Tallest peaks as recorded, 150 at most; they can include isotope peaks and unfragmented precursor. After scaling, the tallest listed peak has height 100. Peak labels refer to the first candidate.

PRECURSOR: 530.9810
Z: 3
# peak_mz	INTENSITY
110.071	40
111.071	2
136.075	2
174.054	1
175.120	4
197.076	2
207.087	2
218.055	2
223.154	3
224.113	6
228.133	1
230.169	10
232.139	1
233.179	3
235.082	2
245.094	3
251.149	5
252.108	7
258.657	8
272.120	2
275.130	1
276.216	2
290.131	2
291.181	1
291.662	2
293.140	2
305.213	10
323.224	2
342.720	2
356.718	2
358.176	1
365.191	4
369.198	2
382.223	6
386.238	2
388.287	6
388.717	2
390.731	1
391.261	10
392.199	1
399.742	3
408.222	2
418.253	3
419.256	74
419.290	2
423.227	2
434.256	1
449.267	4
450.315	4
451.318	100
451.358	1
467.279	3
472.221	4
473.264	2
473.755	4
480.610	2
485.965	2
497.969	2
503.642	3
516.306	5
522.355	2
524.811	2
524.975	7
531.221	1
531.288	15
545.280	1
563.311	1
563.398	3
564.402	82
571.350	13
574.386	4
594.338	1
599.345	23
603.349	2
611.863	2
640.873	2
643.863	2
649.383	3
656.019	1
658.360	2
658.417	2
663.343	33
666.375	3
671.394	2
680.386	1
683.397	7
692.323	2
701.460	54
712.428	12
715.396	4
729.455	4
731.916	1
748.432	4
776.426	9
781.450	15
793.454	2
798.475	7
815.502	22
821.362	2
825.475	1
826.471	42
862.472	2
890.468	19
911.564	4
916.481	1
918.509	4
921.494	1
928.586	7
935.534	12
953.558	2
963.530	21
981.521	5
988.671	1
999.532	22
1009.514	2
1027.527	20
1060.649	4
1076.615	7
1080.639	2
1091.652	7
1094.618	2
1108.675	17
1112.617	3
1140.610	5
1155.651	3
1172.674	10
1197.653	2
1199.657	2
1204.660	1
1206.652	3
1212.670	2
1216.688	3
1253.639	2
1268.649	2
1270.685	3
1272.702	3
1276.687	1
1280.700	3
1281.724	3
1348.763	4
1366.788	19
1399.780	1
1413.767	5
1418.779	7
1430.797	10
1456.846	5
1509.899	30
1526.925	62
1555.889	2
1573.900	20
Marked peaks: 451.318 (y1), 564.402 (y2), 701.460 (y3), 815.502 (y4), 928.586 (y5), 1172.674 (y7), 419.256 (b1), 516.306 (b2), 663.343 (b3), 776.426 (b4), 890.468 (b5), 1027.527 (b6), 1140.610 (b7), 342.720 (y3-17(2+)), 798.475 (y4-17), 399.742 (y4-17(2+)), 911.564 (y5-17), 1108.675 (y7-64), 1155.651 (y7-17), 599.345 (b3-64), 712.428 (b4-64), 826.471 (b5-64), 963.530 (b6-64), 1009.514 (b6-18), 1076.615 (b7-64), 391.261 (a1), 748.432 (a4), 862.472 (a5), 999.532 (a6), 1112.617 (a7), 524.975 (prec-18(3+)), 223.154 (internal-HL-28), 224.113 (internal-NH-28), 228.133 (internal-LN), 245.094 (internal-PM[Oxidation]), 251.149 (internal-HL), 252.108 (internal-NH), 358.176 (internal-PM[Oxidation]L), 365.191 (internal-LNH), 472.221 (internal-PM[Oxidation]LN), 110.071 (imm(H)), 305.213 (tag ion)
Plausible peptides:
- [TMTpro]-NPM[Oxidation]LNHLK[TMTpro] (confident)
PTMs: a TMTpro tag on the N-terminus, oxidation on M3 and a TMTpro tag on K8
Molecular formula: C58[13C]14H121N15[15N]4O18S
Calculated mass: 1589.9209 Da
Precursor mass error: +0.2 ppm
Share of listed intensity explained: 61%
Bond coverage: 7 of 7
Neutral mass: 1589.921 Da
Order taken from the database: none

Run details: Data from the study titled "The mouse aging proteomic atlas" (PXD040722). Sample origin: Mus musculus. Experimental condition: strain: C57BL/6J; genotype: wild type; mixed in run: ages 6, 15, 24 and 30 months. The digestion used trypsin. Acquisition instrument: Orbitrap Fusion Lumos.